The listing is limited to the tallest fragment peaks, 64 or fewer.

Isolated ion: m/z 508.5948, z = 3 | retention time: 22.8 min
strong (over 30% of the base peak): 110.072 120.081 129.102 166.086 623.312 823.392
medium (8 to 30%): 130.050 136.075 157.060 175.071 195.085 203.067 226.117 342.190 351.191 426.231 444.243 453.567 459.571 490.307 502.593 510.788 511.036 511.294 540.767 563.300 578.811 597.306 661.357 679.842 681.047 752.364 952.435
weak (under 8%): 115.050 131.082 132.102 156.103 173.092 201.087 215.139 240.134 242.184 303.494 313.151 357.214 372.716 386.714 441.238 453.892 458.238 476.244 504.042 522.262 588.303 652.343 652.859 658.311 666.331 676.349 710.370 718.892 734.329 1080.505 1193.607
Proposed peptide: SDKLKEAETRAEF
How sure: 0.99
Mods: none
Molecular formula: C65H106N18O24
Calculated monoisotopic mass: 1522.7627 Da
Precursor mass error: -0.1 ppm
Bonds covered: 9 of 12
Order not shown by the fragments: S1-D2, R10-E12
Assignments:
166.086  y1
522.262  y4
623.312  y5
752.364  y6
823.392  y7
952.435  y8
540.767  y9++
1193.607  y10
597.306  y10++
661.357  y11++
441.238  y11+++
203.067  b2
444.243  b4
351.191  b6++
386.714  b7++
679.842  b12++
588.303  y10-H2O++
652.343  y11-H2O++
710.370  y12-NH3++
313.151  b3-H2O
426.231  b4-H2O
342.190  b6-H2O++
175.071  a2
502.593  precursor-H2O+++
173.092  internal EA-CO
201.087  internal EA
242.184  internal KL
357.214  internal DKL
458.238  internal AETR
120.081  immonium F

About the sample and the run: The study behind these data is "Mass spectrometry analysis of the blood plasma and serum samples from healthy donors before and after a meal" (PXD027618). Origin (species): Homo sapiens. Experimental condition: material: blood serum; clinical group: healthy; extract: endogenous peptides (below 10 kDa ultrafiltrate, C18 desalted). The peptides were measured without protease digestion. Instrument of acquisition: Q Exactive HF.